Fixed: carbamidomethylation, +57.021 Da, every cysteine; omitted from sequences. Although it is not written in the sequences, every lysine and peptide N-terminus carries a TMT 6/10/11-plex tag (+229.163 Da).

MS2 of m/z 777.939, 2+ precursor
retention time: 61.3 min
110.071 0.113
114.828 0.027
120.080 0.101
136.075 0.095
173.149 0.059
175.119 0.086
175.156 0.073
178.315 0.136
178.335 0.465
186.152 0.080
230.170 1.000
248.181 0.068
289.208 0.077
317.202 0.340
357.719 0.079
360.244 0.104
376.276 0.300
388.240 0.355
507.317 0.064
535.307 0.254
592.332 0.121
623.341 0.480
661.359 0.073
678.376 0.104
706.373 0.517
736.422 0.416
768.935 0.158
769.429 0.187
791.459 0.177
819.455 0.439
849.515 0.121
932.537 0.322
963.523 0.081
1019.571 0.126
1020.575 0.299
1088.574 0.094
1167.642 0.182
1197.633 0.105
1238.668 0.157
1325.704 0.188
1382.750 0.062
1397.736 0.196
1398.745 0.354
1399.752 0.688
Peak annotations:
376.276 y1
623.341 y3
736.422 y4
849.515 y5
1020.575 y7
1167.642 y8
1238.668 y9
317.202 b1
388.240 b2
535.307 b3
592.332 b4
706.373 b5
819.455 b6
932.537 b7
1019.571 b8
289.208 a1
360.244 a2
507.317 a3
678.376 a5
791.459 a6
768.935 prec-H2O^2
769.429 prec-NH3^2
120.080 immonium F
230.170 whole tag
Interpretation: SAFGNILSCK, probability 99%
Modified residues: only the fixed ones; Formula: C63[13C]8H117N15[15N]2O19S; Monoisotopic mass: 1553.8641 Da; Explained intensity: 67%; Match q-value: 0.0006; Measured neutral mass: 1553.863 Da; Specificity: one end was not made by the enzyme; Stretches of unproven order: none

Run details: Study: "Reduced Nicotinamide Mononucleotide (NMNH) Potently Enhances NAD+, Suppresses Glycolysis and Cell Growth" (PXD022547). The material is from Homo sapiens. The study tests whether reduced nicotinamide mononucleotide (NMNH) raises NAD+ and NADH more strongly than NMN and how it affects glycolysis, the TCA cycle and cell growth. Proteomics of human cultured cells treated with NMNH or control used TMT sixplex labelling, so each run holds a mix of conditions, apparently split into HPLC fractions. The sample: material: cultured cells. Protein digestion was performed with trypsin. The instrument in this experiment was Orbitrap Fusion Lumos; ions were fragmented by HCD.